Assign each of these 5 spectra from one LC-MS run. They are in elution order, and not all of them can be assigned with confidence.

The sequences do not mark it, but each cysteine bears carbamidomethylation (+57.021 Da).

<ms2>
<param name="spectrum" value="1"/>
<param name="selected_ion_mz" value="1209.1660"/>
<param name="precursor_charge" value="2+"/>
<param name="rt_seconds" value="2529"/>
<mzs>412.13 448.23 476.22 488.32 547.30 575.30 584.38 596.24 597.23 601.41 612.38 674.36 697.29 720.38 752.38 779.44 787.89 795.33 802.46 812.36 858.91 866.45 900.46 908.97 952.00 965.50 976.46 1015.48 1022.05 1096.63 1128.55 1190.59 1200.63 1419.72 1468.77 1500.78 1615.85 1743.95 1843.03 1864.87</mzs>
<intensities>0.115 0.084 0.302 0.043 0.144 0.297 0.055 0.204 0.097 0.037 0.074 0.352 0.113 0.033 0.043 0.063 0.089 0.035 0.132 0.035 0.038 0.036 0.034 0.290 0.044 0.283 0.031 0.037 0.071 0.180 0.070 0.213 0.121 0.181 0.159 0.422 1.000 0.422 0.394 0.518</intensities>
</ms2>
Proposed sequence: unidentified
Measured neutral mass: 2416.317 Da

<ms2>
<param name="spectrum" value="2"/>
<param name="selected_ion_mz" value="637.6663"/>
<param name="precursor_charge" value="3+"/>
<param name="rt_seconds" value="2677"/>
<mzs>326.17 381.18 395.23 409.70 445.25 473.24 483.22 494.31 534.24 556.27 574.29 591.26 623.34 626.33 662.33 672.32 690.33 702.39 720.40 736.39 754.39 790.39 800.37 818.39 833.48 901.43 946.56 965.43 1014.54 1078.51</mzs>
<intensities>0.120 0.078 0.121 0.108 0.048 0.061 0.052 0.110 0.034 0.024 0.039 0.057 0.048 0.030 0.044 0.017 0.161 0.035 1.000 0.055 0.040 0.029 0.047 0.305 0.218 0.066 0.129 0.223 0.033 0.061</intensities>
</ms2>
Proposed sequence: unassigned
Measured neutral mass: 1909.977 Da

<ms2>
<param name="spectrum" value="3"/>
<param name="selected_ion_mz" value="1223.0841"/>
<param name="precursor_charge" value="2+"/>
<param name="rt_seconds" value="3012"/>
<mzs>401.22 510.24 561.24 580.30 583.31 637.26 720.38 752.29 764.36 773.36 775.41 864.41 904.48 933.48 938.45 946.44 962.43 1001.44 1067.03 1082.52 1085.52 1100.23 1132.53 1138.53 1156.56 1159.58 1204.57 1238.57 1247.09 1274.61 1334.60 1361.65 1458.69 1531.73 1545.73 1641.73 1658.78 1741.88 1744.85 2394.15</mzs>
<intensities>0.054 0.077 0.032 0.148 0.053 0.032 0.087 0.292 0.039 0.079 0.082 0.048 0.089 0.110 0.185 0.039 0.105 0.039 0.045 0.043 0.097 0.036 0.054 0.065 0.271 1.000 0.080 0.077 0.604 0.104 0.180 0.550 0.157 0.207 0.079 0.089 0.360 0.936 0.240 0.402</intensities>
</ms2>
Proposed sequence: no peptide assigned
Measured neutral mass: 2444.154 Da

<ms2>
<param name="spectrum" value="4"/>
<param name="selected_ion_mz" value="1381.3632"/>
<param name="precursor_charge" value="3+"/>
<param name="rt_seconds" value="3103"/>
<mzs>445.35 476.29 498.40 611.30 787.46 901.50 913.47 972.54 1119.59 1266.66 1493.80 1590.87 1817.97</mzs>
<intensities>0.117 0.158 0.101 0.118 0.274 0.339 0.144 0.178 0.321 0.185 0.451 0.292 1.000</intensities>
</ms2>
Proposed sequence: NDTM[Oxidation]ELTVTDIEKLEQVFSDPQVLNFFANPTITVEK, probability 0.60
Measured neutral mass: 4141.068 Da
Interpreted peaks:
  787.46 y7
  901.50 y8
  972.54 y9
  1119.59 y10
  1266.66 y11
  1493.80 y13
  1817.97 y16

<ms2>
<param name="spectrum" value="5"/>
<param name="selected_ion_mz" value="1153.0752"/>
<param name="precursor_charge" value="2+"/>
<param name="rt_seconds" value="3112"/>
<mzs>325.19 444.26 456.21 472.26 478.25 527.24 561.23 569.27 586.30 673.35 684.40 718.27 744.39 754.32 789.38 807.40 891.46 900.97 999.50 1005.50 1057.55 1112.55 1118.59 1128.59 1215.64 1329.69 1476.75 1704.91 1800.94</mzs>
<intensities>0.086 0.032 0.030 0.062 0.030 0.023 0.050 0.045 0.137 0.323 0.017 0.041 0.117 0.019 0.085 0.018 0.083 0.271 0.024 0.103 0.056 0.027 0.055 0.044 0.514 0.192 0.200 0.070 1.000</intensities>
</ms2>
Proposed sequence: no peptide assigned
Measured neutral mass: 2304.136 Da
Part of the spectrum fits: GEVGYPGGIFNPLNFAPTQEAK [z=2] - y6 673.35, y7 744.39, y8 891.46, y9 1005.50, y11 1215.64, y12 1329.69, y13 1476.75

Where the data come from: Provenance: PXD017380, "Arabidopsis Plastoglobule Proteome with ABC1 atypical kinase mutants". The specimen is from Arabidopsis thaliana. Protease: trypsin. The instrument in this experiment was Q Exactive.